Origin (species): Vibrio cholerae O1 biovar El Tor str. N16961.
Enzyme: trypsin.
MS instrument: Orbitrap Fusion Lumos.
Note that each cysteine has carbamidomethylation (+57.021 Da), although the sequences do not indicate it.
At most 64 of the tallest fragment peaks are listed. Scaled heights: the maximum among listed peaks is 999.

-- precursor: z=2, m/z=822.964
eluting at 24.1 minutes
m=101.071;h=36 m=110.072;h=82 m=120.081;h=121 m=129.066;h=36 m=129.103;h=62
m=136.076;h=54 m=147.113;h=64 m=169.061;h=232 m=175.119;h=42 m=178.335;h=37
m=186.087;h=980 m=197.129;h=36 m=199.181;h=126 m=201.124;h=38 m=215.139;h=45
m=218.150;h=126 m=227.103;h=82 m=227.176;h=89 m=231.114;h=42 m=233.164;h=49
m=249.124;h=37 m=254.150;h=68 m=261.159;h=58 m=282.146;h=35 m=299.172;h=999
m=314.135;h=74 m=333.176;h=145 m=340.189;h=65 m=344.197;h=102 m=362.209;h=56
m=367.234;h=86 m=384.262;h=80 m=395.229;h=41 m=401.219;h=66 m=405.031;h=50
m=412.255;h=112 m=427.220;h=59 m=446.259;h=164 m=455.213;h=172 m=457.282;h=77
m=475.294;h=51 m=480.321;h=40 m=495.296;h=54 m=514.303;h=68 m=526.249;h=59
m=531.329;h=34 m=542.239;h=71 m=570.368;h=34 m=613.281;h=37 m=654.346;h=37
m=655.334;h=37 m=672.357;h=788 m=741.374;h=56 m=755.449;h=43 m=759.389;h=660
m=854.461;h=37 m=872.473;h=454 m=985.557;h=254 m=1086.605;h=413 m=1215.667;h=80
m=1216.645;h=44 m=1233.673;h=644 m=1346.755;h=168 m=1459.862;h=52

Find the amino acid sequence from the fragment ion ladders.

Precursor record: m/z 822.964 | charge 2+ | neutral mass 1643.913 Da.

y series, reading in from the C-terminus, initial value water plus a proton (19.018):
y1 147.113: +128.095 = K
y2 218.150: +71.037 = A
y3 333.176: +115.026 = D
y4 446.259: +113.083 = L/I
y6 672.357: +226.098 = a gap, perhaps E + P
y7 759.389: +87.032 = S
y8 872.473: +113.084 = L/I
y9 985.557: +113.084 = L/I
y10 1086.605: +101.048 = T
y11 1233.673: +147.068 = F
y12 1346.755: +113.082 = L/I
End of the y ladder to MH+: 298.17 = residues not identified by this step

Series: b; read from: N-terminus; start: a proton (1.007):
b2 186.087: +185.080 = a gap, perhaps A + N, or G + Q
b3 299.172: +113.085 = L/I
b4 412.255: +113.083 = L/I

From these steps alone: [gap 185.080]LLFTLLS[gap 226.098]LDAK. I and L are not distinguished.

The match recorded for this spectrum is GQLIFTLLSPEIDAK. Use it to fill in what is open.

185.080: GQ, 185.080 by calculation
226.098: PE, 226.095 by calculation
Its calculated mass is 1643.913 Da, and the precursor gives 1643.913.

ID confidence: 0.99
Peak annotations: 101.071 is Q immonium; 120.081 is F immonium; 129.103 is y1-H2O; 147.113 is y1; 169.061 is b2-NH3; 186.087 is b2; 197.129 is internal-TL-H2O; 199.181 is internal-LI-CO; 201.124 is y2-NH3; 215.139 is internal-TL; 218.150 is y2; 227.103 is internal-PE; 227.176 is internal-LI; 231.114 is internal-FT-H2O; 233.164 is internal-IF-CO; 249.124 is internal-FT; 261.159 is internal-IF; 282.146 is b3-NH3; 299.172 is b3; 314.135 is internal-SPE; 333.176 is y3; 340.189 is internal-PEI; 344.197 is internal-IFT-H2O; 362.209 is internal-IFT; 384.262 is a4; 395.229 is b4-NH3; 412.255 is b4; 427.220 is internal-LSPE; 446.259 is y4; 455.213 is internal-PEID; 475.294 is internal-LIFT; 526.249 is internal-PEIDA; 654.346 is y6-H2O; 655.334 is y6-NH3; 672.357 is y6; 741.374 is y7-H2O; 755.449 is b7-H2O; 759.389 is y7; 854.461 is y8-H2O; 872.473 is y8; 985.557 is y9; 1086.605 is y10; 1215.667 is y11-H2O; 1216.645 is y11-NH3; 1233.673 is y11; 1346.755 is y12